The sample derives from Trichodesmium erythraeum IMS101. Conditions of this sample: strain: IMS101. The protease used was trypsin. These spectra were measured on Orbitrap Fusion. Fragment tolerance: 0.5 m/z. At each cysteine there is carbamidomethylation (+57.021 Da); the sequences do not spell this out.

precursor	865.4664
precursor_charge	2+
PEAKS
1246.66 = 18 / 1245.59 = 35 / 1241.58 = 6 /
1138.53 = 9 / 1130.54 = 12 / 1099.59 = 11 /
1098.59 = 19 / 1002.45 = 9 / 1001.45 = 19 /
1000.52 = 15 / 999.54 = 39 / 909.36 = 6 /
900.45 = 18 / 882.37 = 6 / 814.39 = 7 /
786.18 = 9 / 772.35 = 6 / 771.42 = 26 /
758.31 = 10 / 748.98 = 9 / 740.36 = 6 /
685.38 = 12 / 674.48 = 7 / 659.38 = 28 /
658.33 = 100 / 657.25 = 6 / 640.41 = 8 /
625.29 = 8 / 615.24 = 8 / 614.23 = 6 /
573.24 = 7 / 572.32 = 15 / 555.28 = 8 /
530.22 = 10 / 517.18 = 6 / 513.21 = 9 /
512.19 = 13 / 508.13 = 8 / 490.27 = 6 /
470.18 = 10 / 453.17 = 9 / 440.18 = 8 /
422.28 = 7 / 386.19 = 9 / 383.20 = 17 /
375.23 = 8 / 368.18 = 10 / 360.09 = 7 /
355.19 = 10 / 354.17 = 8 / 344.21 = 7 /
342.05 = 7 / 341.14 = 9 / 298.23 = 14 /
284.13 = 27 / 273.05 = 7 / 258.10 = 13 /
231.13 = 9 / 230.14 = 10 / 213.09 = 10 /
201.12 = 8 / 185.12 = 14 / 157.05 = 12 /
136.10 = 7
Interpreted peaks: y5 = 572.32, y6 +L = 685.38, y7 +E = 814.39, y9 +GQ = 999.54, y10 +V = 1098.59, y11 +F = 1245.59, b2 +VG = 157.05, y5-NH3 = 555.28, b4-H2O = 354.17, b4-NH3 = 355.19, b6-H2O = 614.23, b6-NH3 = 615.24, b8-NH3 = 771.42, a4 = 344.21, y5 13C = 573.24, b8-NH3 13C = 772.35, y9 13C = 1000.52, y10 13C = 1099.59, y11 13C = 1246.66
Interpretation: VGNTIFVGQELPTQAR
Probability: 90%
Molecular formula: C76H124N22O24
Calculated mass: 1728.9159 Da
Share of listed intensity explained: 33%
Bonds covered: 7 of 15
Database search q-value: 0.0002
Source protein: Type II and III secretion system protein (Tery_1609, Q115D6)
Protein positions: 314-329
Species: Trichodesmium erythraeum
Measured neutral mass: 1728.918 Da
Residues whose order the peaks leave open: V1-G2, N3-I5, G8-Q9, P12-R16